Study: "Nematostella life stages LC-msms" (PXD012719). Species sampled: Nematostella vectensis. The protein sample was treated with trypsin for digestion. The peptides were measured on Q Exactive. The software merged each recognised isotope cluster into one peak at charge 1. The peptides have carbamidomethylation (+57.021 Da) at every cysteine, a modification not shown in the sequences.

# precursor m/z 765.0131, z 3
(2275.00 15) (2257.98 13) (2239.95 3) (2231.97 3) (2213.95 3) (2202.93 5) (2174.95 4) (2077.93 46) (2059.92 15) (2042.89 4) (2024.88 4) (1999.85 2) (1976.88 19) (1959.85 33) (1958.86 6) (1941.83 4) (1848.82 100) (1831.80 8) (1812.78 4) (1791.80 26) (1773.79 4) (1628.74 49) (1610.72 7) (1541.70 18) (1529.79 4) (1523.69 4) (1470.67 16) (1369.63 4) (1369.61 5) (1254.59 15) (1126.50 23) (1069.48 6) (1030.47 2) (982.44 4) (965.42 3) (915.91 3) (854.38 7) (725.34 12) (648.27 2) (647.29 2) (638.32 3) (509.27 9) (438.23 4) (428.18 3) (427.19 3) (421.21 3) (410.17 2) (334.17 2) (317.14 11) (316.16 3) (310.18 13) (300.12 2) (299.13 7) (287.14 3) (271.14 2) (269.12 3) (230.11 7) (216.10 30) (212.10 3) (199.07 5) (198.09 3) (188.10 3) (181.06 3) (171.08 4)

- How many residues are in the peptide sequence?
  21 amino acid residues.

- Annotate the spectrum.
  y2 310.18, y3 438.23, y4 509.27, y5 638.32, y6 725.34, y7 854.38, y8 982.44, y9 1069.48, y10 1126.50, y11 1254.59, y12 1369.63, y13 1470.67, y14 1541.70, y15 1628.74, y16 1791.80, y17 1848.82, y18 1976.88, y19 2077.93, b2 216.10, b3 317.14, y3-NH3 421.21, y8-NH3 965.42, y14-H2O 1523.69, y15-H2O 1610.72, y16-H2O 1773.79, y17-NH3 1831.80, y17-H2O 2+ 915.91, y18-H2O 1958.86, y18-NH3 1959.85, y19-H2O 2059.92, y19-H2O 2+ 1030.47, y20-NH3 2174.95, b2-H2O 198.09, b2-NH3 199.07, b3-H2O 299.13, b3-NH3 300.12, b4-H2O 427.19, b4-NH3 428.18, a2 188.10, TQ-H2O internal 212.10, TQ internal 230.11, TQG-H2O internal 269.12, TQG internal 287.14

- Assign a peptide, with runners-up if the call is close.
  TNTQGYSATDKGSQESEAQYK - 0.99

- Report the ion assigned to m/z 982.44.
  The peak at m/z 982.44 comes from y8, that is, the last 8 residues (QESEAQYK), charge 1+.

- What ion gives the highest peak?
  Ion y17 is the peak at m/z 1848.82: the last 17 residues (GYSATDKGSQESEAQYK), charge 1+.

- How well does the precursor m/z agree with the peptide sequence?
  The calculated m/z equals 765.0120; accordingly, the error equals +1.4 ppm.

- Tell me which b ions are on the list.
  b2 and b3.